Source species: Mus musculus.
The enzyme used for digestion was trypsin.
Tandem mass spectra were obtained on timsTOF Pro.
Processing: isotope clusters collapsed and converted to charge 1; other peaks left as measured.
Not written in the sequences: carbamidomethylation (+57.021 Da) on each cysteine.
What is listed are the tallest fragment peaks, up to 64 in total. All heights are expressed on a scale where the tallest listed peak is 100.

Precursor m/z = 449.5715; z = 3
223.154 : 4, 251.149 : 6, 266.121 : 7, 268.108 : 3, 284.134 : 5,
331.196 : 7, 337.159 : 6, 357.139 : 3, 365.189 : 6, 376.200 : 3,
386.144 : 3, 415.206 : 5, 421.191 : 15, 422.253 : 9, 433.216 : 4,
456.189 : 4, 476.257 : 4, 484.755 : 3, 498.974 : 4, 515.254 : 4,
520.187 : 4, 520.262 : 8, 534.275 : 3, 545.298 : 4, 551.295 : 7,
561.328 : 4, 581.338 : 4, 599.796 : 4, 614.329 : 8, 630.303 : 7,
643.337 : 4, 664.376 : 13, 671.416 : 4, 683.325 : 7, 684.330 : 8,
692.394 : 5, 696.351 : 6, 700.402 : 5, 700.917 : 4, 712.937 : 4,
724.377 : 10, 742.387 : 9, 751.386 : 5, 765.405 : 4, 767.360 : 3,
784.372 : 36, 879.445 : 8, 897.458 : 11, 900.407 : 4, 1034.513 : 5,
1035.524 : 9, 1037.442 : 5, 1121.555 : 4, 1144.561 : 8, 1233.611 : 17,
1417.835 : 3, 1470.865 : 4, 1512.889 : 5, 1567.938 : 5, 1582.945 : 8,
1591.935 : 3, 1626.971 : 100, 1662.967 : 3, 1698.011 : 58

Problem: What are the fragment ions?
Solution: 284.134 y_2 +QH, 421.191 y_3 +H, 520.262 y_4 +V, 683.325 y_5 +Y, 784.372 y_6 +T, 897.458 y_7 +I, 1034.513 y_8 +H, 1233.611 y_10 +AQ, 664.376 b_6, 879.445 y_7-18, 1144.561 y_9-18, 433.216 b_4-17, 337.159 internal AQH

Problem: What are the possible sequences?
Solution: LAQHITYVHQH, probability 0.99

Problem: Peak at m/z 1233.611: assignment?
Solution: The peak at m/z 1233.611 comes from y_10, that is, the last 10 residues (AQHITYVHQH), charge 1+.

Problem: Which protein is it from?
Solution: DNA replication licensing factor MCM7 (Mcm7, Q61881), residues 533 to 543.

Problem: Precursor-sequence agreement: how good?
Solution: The calculated m/z is 449.5703, so the error is +2.6 ppm.